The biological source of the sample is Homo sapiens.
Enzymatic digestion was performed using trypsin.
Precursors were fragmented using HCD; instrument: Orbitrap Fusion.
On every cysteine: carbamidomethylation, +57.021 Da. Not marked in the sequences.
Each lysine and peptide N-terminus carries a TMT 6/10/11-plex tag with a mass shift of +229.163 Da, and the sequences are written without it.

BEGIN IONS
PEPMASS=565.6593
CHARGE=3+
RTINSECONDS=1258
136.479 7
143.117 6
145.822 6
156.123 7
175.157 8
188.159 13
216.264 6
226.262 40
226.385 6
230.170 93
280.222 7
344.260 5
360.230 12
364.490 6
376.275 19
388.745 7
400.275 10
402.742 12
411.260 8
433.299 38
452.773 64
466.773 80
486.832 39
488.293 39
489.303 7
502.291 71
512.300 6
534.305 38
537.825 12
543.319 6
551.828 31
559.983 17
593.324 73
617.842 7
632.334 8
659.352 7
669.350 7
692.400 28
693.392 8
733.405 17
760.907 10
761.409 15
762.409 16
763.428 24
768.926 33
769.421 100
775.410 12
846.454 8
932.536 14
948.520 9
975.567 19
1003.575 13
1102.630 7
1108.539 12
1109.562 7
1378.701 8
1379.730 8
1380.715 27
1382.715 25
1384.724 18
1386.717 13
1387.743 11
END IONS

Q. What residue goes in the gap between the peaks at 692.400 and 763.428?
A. Measured gap 71.028 versus residue mass 71.037: a match to alanine (A).

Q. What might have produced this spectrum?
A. KCGQAVCGK
Assignment confidence: very strong, 99%
Lower-ranked matches: none

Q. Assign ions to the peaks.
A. 376.28 -> y1, 433.30 -> y2, 593.32 -> y3, 692.40 -> y4, 763.43 -> y5, 948.52 -> y7, 1108.54 -> y8, 402.74 -> b3^2, 932.54 -> b4, 466.77 -> b4^2, 1003.58 -> b5, 502.29 -> b5^2, 1102.63 -> b6, 551.83 -> b6^2, 543.32 -> b6-17^2, 559.98 -> p-17^3, 230.17 -> cleaved tag

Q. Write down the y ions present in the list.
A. y1, y2, y3, y4, y5, y7 and y8.